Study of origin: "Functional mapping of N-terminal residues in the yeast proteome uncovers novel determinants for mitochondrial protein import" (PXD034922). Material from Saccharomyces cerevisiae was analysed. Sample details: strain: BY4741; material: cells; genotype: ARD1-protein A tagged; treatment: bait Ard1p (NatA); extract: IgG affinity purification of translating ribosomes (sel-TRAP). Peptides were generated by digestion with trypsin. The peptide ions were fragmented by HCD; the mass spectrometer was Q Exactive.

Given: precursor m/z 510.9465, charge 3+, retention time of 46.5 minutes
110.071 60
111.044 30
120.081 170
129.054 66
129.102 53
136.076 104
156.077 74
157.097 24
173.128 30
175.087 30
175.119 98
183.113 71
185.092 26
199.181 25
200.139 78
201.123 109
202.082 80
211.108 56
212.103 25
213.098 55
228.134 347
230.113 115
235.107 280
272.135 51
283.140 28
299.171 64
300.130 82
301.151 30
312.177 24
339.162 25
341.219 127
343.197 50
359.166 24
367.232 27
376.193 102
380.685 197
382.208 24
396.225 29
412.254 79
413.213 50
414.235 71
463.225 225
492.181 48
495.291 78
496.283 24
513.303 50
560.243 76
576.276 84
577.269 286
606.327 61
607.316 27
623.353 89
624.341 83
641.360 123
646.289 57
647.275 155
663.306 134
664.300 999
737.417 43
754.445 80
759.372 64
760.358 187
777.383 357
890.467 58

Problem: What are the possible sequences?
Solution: LNLATQILSNSSNR
Probability: 0.99

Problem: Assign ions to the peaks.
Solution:
175.119 → y1 +R
376.193 → y3 +SN
463.225 → y4 +S
577.269 → y5 +N
664.300 → y6 +S
777.383 → y7 +L
890.467 → y8 +I
228.134 → b2 +LN
341.219 → b3 +L
412.254 → b4 +A
513.303 → b5 +T
641.360 → b6 +Q
754.445 → b7 +I
272.135 → y2-NH3
359.166 → y3-NH3
560.243 → y5-NH3
646.289 → y6-H2O
647.275 → y6-NH3
759.372 → y7-H2O
760.358 → y7-NH3
380.685 → y7-NH3(2+)
211.108 → b2-NH3
495.291 → b5-H2O
623.353 → b6-H2O
737.417 → b7-NH3
200.139 → a2
173.128 → internal LS-CO
183.113 → internal LS-H2O
201.123 → internal LS
202.082 → internal SN
212.103 → internal TQ-H2O
230.113 → internal TQ
283.140 → internal ATQ-H2O
299.171 → internal NLA
301.151 → internal ATQ
343.197 → internal TQI
414.235 → internal LATQ

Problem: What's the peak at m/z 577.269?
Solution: At m/z 577.269 the ion is y5, which denotes the last 5 residues (NSSNR), charge 1+.

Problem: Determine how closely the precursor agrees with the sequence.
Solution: The calculated m/z comes out at 510.9460, for an error of +1.0 ppm.

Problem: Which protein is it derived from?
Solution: ER-localized J domain-containing protein 5 (ERJ5, P43613), residues 88 to 101.

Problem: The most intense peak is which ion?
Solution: m/z 664.300 is assigned as y6, that is, the last 6 residues (SNSSNR), charge 1+.